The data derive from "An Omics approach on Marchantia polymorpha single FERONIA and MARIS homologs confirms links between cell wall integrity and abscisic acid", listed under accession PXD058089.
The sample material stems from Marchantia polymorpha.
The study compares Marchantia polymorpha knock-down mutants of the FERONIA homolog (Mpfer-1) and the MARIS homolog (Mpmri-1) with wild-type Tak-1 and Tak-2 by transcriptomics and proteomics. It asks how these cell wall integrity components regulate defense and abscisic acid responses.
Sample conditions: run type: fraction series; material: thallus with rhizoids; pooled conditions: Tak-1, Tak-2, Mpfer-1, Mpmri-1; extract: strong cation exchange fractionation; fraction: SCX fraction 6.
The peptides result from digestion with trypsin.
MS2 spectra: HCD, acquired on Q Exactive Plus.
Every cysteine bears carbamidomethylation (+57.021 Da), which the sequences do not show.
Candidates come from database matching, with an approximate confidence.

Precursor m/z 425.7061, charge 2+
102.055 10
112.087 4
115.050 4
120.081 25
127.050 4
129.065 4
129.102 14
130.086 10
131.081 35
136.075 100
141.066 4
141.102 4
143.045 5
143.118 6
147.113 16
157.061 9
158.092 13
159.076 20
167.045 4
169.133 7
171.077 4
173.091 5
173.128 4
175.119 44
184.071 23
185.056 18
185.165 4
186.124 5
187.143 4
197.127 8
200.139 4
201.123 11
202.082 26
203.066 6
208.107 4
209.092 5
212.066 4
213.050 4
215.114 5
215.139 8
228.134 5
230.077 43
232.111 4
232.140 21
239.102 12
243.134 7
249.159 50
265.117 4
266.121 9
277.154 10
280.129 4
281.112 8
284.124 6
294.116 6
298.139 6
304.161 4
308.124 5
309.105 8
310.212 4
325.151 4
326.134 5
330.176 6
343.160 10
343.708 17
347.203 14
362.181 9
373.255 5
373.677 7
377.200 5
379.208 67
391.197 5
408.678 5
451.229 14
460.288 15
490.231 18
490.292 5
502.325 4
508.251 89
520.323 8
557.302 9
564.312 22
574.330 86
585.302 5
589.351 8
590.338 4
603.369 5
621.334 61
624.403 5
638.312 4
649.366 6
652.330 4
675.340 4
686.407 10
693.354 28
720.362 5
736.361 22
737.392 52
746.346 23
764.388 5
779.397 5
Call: NDLEFGR
ID confidence: 0.99
Not ruled out: -
Mods: none; Elemental formula: C36H55N11O13; Theoretical neutral mass: 849.3981 Da; From protein: Lipoxygenase (AXG93_3943s1160, A0A176WF32); Organism: Marchantia polymorpha; Stretches of unproven order: none
What each peak is: 102.055: Imm-E; 112.087: Imm-R-NH3; 120.081: Imm-F; 158.092: y1-NH3; 175.119: y1; 202.082: a2; 212.066: b2-H2O; 213.050: b2-NH3; 215.114: y2-NH3; 230.077: b2; 232.140: y2; 325.151: b3-H2O; 326.134: b3-NH3; 343.160: b3; 362.181: y3-NH3; 379.208: y3; 508.251: y4; 621.334: y5; 736.361: y6
Probably co-isolated: IYNITAR, charge 2, m/z 425.74; its peaks: 277.154: b2; 347.203: y3; 391.197: b3; 460.288: y4; 574.330: y5; 737.392: y6